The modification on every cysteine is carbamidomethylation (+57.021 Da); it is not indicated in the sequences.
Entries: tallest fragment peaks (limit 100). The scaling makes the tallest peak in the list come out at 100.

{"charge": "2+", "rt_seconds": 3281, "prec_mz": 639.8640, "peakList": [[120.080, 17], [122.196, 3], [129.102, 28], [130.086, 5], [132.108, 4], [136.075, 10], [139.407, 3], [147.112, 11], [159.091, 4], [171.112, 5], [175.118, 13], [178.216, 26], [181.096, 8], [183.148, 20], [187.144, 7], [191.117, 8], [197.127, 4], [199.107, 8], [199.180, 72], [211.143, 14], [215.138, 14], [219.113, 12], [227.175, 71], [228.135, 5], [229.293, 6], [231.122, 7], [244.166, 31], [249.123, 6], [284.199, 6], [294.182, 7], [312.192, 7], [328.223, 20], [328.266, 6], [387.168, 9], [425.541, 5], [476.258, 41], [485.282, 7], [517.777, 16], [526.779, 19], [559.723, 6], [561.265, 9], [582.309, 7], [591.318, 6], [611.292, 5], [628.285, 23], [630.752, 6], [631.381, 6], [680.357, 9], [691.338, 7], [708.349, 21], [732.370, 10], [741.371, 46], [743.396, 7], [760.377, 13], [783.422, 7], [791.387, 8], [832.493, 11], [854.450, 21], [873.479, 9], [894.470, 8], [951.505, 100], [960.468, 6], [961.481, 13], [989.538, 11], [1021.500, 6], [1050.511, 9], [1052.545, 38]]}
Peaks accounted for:
* 147.112 = y1
* 244.166 = y2
* 628.285 = y5
* 741.371 = y6
* 854.450 = y7
* 951.505 = y8
* 476.258 = y8^2
* 1052.545 = y9
* 526.779 = y9^2
* 227.175 = b2
* 328.223 = b3
* 129.102 = y1-H2O
* 130.086 = y1-NH3
* 517.777 = y9-H2O^2
* 199.180 = a2
* 171.112 = internal-TP-CO
* 181.096 = internal-TP-H2O
* 183.148 = internal-PL-CO
* 187.144 = internal-LT-CO
* 197.127 = internal-LT-H2O
* 199.107 = internal-TP
* 211.143 = internal-PL
* 215.138 = internal-LT
* 294.182 = internal-LTP-H2O
* 312.192 = internal-LTP
* 708.349 = internal-PLLCSH
Hits: {"ILTPLLCSHPK": 0.99}
Chemical formula: C58H99N15O15S
Protein's organism: Homo sapiens
Termini: one end was not made by the enzyme

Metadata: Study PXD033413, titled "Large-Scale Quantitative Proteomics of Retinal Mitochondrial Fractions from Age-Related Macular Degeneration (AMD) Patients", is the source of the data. Taxon: Homo sapiens. Sample conditions: material: retinal pigment epithelium, organelle-enriched fraction; clinical group: early AMD (Minnesota Grading System stage 2). Cleaved with trypsin. Measurements were performed with Orbitrap Fusion Lumos as the instrument.